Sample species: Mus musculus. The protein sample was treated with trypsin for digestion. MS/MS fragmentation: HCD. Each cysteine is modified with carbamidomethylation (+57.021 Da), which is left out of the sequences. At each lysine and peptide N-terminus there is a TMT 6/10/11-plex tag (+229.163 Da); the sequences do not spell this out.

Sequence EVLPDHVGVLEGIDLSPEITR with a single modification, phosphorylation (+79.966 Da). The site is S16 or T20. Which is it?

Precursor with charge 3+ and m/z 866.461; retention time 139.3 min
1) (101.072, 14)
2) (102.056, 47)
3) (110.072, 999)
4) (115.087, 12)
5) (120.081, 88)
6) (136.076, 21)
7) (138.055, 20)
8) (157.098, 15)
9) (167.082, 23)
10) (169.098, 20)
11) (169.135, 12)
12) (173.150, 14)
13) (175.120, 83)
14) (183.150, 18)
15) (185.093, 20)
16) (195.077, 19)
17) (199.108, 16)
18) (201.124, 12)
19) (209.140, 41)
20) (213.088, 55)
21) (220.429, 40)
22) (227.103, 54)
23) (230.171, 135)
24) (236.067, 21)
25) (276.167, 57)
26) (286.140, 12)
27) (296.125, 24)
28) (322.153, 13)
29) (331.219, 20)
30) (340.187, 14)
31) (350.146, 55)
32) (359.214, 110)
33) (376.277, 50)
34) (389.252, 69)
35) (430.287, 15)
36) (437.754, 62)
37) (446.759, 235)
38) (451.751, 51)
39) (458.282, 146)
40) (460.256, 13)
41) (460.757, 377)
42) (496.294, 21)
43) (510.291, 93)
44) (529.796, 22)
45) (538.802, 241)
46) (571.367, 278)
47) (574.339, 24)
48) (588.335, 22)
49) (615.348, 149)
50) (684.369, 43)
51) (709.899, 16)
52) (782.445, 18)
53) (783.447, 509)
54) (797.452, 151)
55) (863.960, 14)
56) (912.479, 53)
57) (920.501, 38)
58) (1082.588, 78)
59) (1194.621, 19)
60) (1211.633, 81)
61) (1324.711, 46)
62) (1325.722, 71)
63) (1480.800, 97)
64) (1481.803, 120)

It is on S16, making the peptide EVLPDHVGVLEGIDLS[Phospho]PEITR. The observation of y2 at 276.167, y3 at 389.252 and y5 at 615.348 is consistent with S16 and inconsistent with T20.

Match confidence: 99%
Fragment ions:
- 102.06: immonium E
- 110.07: immonium H
- 157.10: VG internal
- 175.12: y1
- 185.09: PD-CO internal
- 199.11: PE-CO internal
- 213.09: PD internal
- 227.10: PE internal
- 230.17: tag ion
- 276.17: y2
- 286.14: GID internal
- 331.22: a1
- 340.19: PEI internal
- 350.15: PDH internal
- 359.21: b1
- 389.25: y3
- 430.29: a2
- 451.75: b6-H2O++
- 458.28: b2
- 460.76: b6++
- 510.29: b7++
- 529.80: b8-H2O++
- 538.80: b8++
- 571.37: b3
- 588.34: b9++
- 615.35: y5
- 684.37: y6-H3PO4
- 783.45: b5
- 797.45: y7-H3PO4
- 912.48: y8-H3PO4
- 920.50: b6
- 1082.59: y10-H3PO4
- 1211.63: y11-H3PO4
- 1324.71: y12-H3PO4
- 1325.72: y12-H3PO4 isotope
- 1480.80: y14-H3PO4
- 1481.80: y14-H3PO4 isotope